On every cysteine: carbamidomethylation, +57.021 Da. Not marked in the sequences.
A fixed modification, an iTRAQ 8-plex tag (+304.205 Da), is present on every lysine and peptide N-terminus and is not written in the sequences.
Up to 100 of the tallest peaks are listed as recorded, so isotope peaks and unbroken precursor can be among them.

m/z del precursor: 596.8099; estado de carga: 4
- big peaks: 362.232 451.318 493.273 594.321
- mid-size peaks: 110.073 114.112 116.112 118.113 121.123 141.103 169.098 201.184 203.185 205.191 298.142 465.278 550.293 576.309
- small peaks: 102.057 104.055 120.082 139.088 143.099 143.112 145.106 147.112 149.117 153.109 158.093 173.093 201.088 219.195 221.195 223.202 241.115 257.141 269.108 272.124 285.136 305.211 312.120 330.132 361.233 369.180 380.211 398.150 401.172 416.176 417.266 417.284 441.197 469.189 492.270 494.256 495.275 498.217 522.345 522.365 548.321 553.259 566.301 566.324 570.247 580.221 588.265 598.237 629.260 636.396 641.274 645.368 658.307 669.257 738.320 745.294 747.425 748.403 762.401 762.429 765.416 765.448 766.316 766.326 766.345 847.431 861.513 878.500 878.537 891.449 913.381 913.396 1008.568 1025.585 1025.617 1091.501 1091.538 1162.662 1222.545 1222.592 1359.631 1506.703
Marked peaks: 451.318 y1; 522.365 y2; 636.396 y3; 765.448 y4; 878.537 y5; 1025.585 y6; 1162.662 y7; 847.431 y12(2+); 362.232 b1; 493.273 b2; 594.321 b3; 762.401 b5; 891.449 b6; 1091.538 b8; 1222.592 b9; 1359.631 b10; 1506.703 b11; 747.425 y4-18; 748.403 y4-17; 861.513 y5-17; 1008.568 y6-17; 576.309 b3-18; 465.278 a2; 566.324 a3; 141.103 PA-28 internal; 169.098 PA internal; 173.093 AE-28 internal; 201.088 AE internal; 257.141 HF-28 internal; 269.108 MH internal; 272.124 AEA internal; 285.136 HF internal; 298.142 PAE internal; 398.150 EMH internal; 416.176 MHF internal; 469.189 AEMH internal; 498.217 PAEAE internal; 629.260 PAEAEM internal; 104.055 immonium M; 110.073 immonium H; 305.211 tag ion; 114.112 reporter; 116.112 reporter; 118.113 reporter; 121.123 reporter
Sequence: GMTPAEAEMHFLENAK - 0.99
Modifications: only the fixed ones | Elemental formula: C90[13C]14H166N26[15N]2O31S2 | Monoisotopic mass: 2383.2126 Da | Mass error: -0.9 ppm | Matched intensity: 68% | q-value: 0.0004 | Species: Felis catus | Measured neutral mass: 2383.210 Da

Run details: The sample under study is from Felis catus. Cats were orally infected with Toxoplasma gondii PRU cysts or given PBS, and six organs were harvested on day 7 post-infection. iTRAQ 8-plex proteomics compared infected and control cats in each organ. Recorded for this sample: time: 7 days post-infection. The proteins had been digested by trypsin. Which instrument? TripleTOF 5600.